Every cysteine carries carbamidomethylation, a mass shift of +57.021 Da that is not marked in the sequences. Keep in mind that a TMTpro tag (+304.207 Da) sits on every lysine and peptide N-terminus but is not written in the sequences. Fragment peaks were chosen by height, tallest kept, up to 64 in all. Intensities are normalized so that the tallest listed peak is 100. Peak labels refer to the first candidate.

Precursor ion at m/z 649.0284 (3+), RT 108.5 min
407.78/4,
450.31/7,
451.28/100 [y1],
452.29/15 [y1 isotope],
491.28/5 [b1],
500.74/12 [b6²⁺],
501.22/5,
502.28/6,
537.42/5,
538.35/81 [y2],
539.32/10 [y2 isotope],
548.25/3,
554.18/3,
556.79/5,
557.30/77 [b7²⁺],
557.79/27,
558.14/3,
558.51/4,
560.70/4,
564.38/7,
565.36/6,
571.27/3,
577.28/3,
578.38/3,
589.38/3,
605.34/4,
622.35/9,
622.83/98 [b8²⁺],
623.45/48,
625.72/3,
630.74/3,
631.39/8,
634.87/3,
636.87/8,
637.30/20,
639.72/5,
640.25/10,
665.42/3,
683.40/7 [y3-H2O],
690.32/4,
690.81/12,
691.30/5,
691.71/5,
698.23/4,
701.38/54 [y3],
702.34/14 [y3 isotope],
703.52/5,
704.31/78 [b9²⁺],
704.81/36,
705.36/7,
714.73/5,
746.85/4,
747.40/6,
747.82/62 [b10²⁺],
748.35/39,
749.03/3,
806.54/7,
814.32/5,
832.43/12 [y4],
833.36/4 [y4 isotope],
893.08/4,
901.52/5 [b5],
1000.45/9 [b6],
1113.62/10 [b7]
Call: WSPPEVLMYSK (prob. 0.99)
Mods: only the fixed ones
Monoisotopic mass: 1944.0676 Da
Matched intensity: 63%
Bond coverage: 7 of 10
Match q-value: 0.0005
Source protein: Tyrosine-protein kinase BTK (BTK, Q06187)
Residues: 563-573
Residues the ladder does not order: S2-E5

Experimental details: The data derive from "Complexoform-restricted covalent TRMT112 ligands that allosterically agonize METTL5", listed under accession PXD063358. The sample was prepared from Homo sapiens. Ramos cells treated with competitors (50 µM, 3 h) then alkyne probes (10 µM, 1 h); lysate click-conjugated to biotin-azide, streptavidin-enriched, on-bead trypsin digest, TMT labelled, fractionated; C18 nanoLC, Orbitrap MS3-based TMT quantification. Recorded for this sample: strain: Ramos; material: cells; extract: streptavidin enrichment of probe-labelled proteins (protein-directed ABPP); method: TMT multiplex, MS3, Orbitrap; multiplexed conditions: DMSO or competitors FWG-1A, FWG-1B, FWG-2A, FWG-2B (50 µM, 3 h) followed by alkyne probes FWG-3A, FWG-3B, FWG-4A, FWG-4B (10 µM, 1 h); fraction: 10. The digesting enzyme was trypsin. Fragmentation: CID. Low-resolution MS/MS; allow 0.5 m/z on fragment masses.